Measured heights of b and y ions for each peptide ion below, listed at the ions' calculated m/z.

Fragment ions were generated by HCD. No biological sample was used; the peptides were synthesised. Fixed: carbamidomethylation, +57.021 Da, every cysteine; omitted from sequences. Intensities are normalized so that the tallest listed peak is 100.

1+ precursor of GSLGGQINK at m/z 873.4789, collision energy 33
- [147.113, 18] <y1>
- [258.145, 36] <b3>
- [261.156, 100] <y2>
- [315.166, 47] <b4>
- [372.188, 25] <b5>
- [374.240, 91] <y3>
- [500.246, 81] <b6>
- [502.298, 42] <y4>
- [559.320, 37] <y5>
- [613.330, 42] <b7>
- [616.341, 63] <y6>
- [727.373, 16] <b8>
- [729.425, 37] <y7>

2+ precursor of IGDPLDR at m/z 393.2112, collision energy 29
- [171.113, 9] <b2>
- [175.119, 15] <y1>
- [250.645, 11] <y4^2>
- [286.140, 7] <b3>
- [290.146, 3] <y2>
- [308.158, 1] <y5^2>
- [383.193, 1] <b4>
- [403.230, 6] <y3>
- [500.283, 100] <y4>
- [615.310, 9] <y5>
- [672.331, 39] <y6>

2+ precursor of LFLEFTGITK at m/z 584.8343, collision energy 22
- [147.113, 3] <y1>
- [248.160, 6] <y2>
- [261.160, 85] <b2>
- [361.245, 1] <y3>
- [374.244, 17] <b3>
- [418.266, 5] <y4>
- [454.758, 19] <y8^2>
- [503.286, 9] <b4>
- [519.314, 9] <y5>
- [528.292, 11] <y9^2>
- [650.355, 3] <b5>
- [666.382, 26] <y6>
- [751.403, 2] <b6>
- [795.425, 43] <y7>
- [908.509, 100] <y8>
- [921.508, 2] <b8>
- [1055.577, 10] <y9>

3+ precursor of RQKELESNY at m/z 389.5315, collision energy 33
- [182.081, 100] <y1>
- [271.656, 29] <b4^2>
- [285.167, 74] <b2>
- [328.198, 81] <b5^2>
- [392.719, 26] <b6^2>
- [413.262, 42] <b3>
- [436.235, 22] <b7^2>
- [493.257, 18] <b8^2>
- [542.305, 85] <b4>
- [655.389, 23] <b5>
- [784.431, 10] <b6>

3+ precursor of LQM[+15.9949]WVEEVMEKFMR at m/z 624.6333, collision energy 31
- [175.119, 26] <y1>
- [242.150, 83] <b2>
- [389.185, 15] <b3>
- [453.228, 16] <y3>
- [599.783, 58] <y9^2>
- [649.318, 96] <y10^2>
- [710.365, 43] <y5>
- [742.357, 67] <y11^2>
- [783.870, 50] <b12^2>
- [815.875, 100] <y12^2>
- [841.406, 67] <y6>
- [940.474, 28] <y7>
- [1198.559, 70] <y9>
- [1297.628, 21] <y10>

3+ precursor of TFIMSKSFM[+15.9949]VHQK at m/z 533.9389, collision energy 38
- [147.113, 100] <y1>
- [249.123, 80] <b2>
- [275.171, 20] <y2>
- [412.230, 65] <y3>
- [511.299, 20] <y4>
- [554.284, 22] <y9^2>
- [619.805, 13] <y10^2>
- [658.334, 13] <y5>
- [795.407, 18] <b7>
- [805.403, 19] <y6>
- [892.435, 65] <y7>

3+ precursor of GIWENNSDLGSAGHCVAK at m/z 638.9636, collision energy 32
- [147.113, 45] <y1>
- [171.113, 33] <b2>
- [218.150, 33] <y2>
- [317.218, 21] <y3>
- [357.192, 18] <b3>
- [443.714, 16] <y9^2>
- [477.249, 22] <y4>
- [500.256, 34] <y10^2>
- [557.769, 18] <y11^2>
- [601.285, 31] <y12^2>
- [658.307, 22] <y13^2>
- [671.329, 49] <y6>
- [715.328, 50] <y14^2>
- [742.366, 38] <y7>
- [779.849, 38] <y15^2>
- [829.398, 30] <y8>
- [872.889, 32] <y16^2>
- [886.420, 100] <y9>
- [999.504, 36] <y10>
- [1201.563, 20] <y12>

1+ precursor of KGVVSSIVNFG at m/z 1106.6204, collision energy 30
- [285.192, 20] <b3>
- [337.151, 5] <y3>
- [384.261, 47] <b4>
- [471.293, 25] <b5>
- [558.325, 31] <b6>
- [671.409, 100] <b7>
- [770.477, 79] <b8>
- [884.520, 35] <b9>
- [1031.588, 32] <b10>

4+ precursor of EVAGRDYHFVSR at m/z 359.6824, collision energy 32
- [175.119, 34] <y1>
- [257.143, 2] <b5^2>
- [262.151, 25] <y2>
- [323.177, 19] <y5^2>
- [361.219, 55] <y3>
- [379.525, 5] <y9^3>
- [403.204, 14] <y10^3>
- [404.709, 7] <y6^2>
- [462.222, 2] <y7^2>
- [508.288, 100] <y4>
- [568.783, 5] <y9^2>
- [604.302, 8] <y10^2>
- [645.347, 6] <y5>
- [808.410, 2] <y6>